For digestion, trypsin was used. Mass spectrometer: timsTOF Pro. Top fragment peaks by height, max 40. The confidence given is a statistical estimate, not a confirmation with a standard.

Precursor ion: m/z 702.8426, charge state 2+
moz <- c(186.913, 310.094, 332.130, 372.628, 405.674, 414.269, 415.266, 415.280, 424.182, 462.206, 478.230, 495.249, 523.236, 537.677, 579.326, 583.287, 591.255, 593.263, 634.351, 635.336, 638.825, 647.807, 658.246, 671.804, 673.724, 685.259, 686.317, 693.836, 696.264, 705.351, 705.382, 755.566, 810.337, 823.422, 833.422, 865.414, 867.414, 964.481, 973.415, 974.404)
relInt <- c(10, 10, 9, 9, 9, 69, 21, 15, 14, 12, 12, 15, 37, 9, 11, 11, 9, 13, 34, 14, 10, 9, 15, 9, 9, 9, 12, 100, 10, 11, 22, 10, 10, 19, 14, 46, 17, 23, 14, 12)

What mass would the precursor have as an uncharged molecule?
1403.671 Da, where the mass equals 2 times (m/z − 1.00728).

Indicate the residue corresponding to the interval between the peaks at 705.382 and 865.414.
The step is 160.032; cysteine (C) with carbamidomethylation has residue mass 160.031 and matches it.

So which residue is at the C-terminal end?
Lysine (K)

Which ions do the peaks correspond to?
414.27 = y4+ | 634.35 = y6+ | 705.38 = y7+ | 865.41 = y8+ | 964.48 = y9+ | 638.83 = y12++ | 424.18 = b4-NH3+ | 523.24 = b5-NH3+ | 810.34 = b8-H2O+ | 973.42 = b9-H2O+ | 974.40 = b9-NH3+ | 693.84 = prec-H2O++

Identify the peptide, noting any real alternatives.
QPTNVC(cam)AGYPLGK
Chance of being right: 99%
Close rivals: -

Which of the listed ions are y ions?
y4, y6, y7, y8, y9 and y12.

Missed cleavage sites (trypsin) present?
None were missed.

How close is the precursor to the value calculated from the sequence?
Referenced to the computed m/z of 702.8506, the error is -11.4 ppm.

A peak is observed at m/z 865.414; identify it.
m/z 865.414 is labelled y8+, which refers to the last 8 residues (CAGYPLGK), charge 1+.